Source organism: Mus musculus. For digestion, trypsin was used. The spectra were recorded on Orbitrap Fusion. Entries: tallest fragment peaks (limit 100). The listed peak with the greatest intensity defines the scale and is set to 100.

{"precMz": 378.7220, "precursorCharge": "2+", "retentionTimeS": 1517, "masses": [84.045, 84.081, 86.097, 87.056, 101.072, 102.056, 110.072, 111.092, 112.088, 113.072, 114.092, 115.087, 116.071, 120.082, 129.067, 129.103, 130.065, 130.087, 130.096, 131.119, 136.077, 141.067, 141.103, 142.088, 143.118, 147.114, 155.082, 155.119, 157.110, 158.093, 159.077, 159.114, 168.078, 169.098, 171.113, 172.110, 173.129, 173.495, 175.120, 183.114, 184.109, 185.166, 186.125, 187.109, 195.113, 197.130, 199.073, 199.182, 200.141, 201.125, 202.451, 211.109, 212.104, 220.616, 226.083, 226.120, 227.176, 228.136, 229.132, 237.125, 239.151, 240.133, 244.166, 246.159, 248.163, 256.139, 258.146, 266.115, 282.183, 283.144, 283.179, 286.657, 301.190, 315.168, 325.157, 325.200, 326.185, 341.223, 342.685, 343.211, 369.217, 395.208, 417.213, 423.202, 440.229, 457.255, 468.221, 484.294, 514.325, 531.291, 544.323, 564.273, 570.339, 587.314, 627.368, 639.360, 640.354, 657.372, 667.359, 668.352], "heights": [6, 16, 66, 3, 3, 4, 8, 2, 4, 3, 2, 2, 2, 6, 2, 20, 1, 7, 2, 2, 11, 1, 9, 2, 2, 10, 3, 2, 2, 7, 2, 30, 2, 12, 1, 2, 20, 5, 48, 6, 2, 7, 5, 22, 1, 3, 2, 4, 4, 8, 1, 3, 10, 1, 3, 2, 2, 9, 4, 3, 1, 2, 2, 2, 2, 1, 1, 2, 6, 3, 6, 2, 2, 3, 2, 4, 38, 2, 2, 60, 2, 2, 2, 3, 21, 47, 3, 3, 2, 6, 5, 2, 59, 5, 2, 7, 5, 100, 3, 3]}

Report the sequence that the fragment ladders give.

At charge 2+, a precursor m/z of 378.7220 gives a neutral mass of 755.429 Da.

The y ions, taken from the C-terminus, build up from water plus a proton (19.018):
y1 175.120: +156.102 = R
y2 246.159: +71.039 = A
y3 343.211: +97.052 = P
y4 457.255: +114.044 = N
y5 570.339: +113.084 = L/I
y6 657.372: +87.033 = S
From the last y ion up to MH+: 99.06 = V

The peptide VSLNPAR is the match, with a theoretical mass of 755.429 Da. Note that the steps do not separate L from I.

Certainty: high, 99%
Marked peaks: immonium L/I = 86.097, immonium N = 87.056, immonium R-NH3 = 112.088, y1-H2O = 157.110, y1-NH3 = 158.093, a2 = 159.114, b2-H2O = 169.098, int(SL-CO) = 173.129, y1 = 175.120, int(SL-H2O) = 183.114, int(NP-CO) = 184.109, b2 = 187.109, int(LN-CO) = 200.141, int(SL) = 201.125, int(NP) = 212.104, y4-NH3++ = 220.616, int(LN) = 228.136, y4++ = 229.132, y2 = 246.159, b3-H2O = 282.183, int(NPA) = 283.144, int(SLN) = 315.168, y3-H2O = 325.200, y3-NH3 = 326.185, y3 = 343.211, y4-NH3 = 440.229, y4 = 457.255, y5 = 570.339, y6-H2O = 639.360, y6 = 657.372